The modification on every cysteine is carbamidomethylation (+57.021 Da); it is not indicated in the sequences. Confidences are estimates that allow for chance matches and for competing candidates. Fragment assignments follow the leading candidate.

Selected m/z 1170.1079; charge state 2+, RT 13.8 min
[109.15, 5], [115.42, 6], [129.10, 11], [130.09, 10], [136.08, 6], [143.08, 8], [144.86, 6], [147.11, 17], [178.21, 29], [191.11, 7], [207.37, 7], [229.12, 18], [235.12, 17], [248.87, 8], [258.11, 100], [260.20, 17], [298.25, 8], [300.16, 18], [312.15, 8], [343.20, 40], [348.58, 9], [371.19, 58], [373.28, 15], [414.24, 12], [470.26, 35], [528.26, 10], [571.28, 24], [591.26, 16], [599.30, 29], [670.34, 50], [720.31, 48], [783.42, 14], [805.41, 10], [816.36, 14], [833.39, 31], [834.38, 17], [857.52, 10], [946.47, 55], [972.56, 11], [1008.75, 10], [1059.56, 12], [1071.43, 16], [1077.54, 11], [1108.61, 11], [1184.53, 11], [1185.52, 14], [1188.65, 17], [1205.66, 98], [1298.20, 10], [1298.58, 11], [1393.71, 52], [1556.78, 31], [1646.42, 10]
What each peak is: 147.11 = y1 +K, 260.20 = y2 +L, 373.28 = y3 +I, 857.52 = y7, 1108.61 = y9 +HN, 1205.66 = y10 +P, 1393.71 = y12 +GM, 1556.78 = y13 +Y, 143.08 = b2 +AA, 258.11 = b3 +D, 371.19 = b4 +L, 470.26 = b5 +V, 599.30 = b6 +E, 670.34 = b7 +A, 783.42 = b8 +L, 946.47 = b9 +Y, 129.10 = y1-H2O, 130.09 = y1-NH3, 1188.65 = y10-NH3, 343.20 = a4, 229.12 = int DL, 235.12 = int PH, 300.16 = int ADL, 720.31 = int PHNNQE, 136.08 = imm Y
Plausible peptides:
#1 AADLVEALYGMPHNNQEIILK [99%]
Calculated mass: 2338.1991 Da | Error: +0.9 ppm | Intensity explained: 70% | Precursor neutral mass: 2338.201 Da | Order taken from the database: G10-M11, H13-N14, N15-I18

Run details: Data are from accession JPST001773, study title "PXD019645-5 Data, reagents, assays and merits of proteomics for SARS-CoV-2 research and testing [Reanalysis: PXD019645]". Proteins were digested with trypsin. Instrument used: Orbitrap Fusion Lumos.